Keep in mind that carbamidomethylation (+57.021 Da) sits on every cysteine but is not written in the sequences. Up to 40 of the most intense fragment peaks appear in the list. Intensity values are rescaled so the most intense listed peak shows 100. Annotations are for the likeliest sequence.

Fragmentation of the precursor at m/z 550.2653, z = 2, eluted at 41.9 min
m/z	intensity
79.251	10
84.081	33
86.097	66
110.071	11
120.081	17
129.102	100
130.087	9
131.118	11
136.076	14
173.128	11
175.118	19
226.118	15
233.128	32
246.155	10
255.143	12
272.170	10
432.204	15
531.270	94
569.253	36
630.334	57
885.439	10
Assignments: 175.118 y1 +R | 272.170 y2 +P | 432.204 y3 +C | 531.270 y4 +V | 630.334 y5 +V | 569.253 b5 | 255.143 y2-NH3 | 84.081 K-NH3 immonium
Matches:
1. [-17.0265]-QDDKVVCPR, 99%
Mods: cyclisation to pyroglutamate on the N-terminus
Elemental formula: C45H74N14O16S
Calculated monoisotopic mass: 1098.5128 Da
Precursor error: +3.0 ppm
Explained intensity: 47%
Bond coverage: 5 of 8
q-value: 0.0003
Source protein: E3 ubiquitin-protein transferase MAEA (Maea, Q4VC33)
Protein positions: 372-380
Species: Mus musculus
Measured neutral mass: 1098.516 Da

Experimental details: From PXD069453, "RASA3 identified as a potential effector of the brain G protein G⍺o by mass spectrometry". Source species: Mus musculus. The study asks whether activated Gαo directly binds effector proteins in the brain. Gαo complexes were immunopurified from mouse brain lysates pretreated with GDP or GTPγS, with control IgG immunoprecipitations as negative controls, in triplicate, and analysed by LC-MS/MS to find proteins enriched with active Gαo. Conditions of this sample: material: whole brain lysate immunoprecipitate; treatment: control IgG IP; extract: gel plug in-gel tryptic digest. The sample was digested using trypsin. MS used: Q Exactive Plus.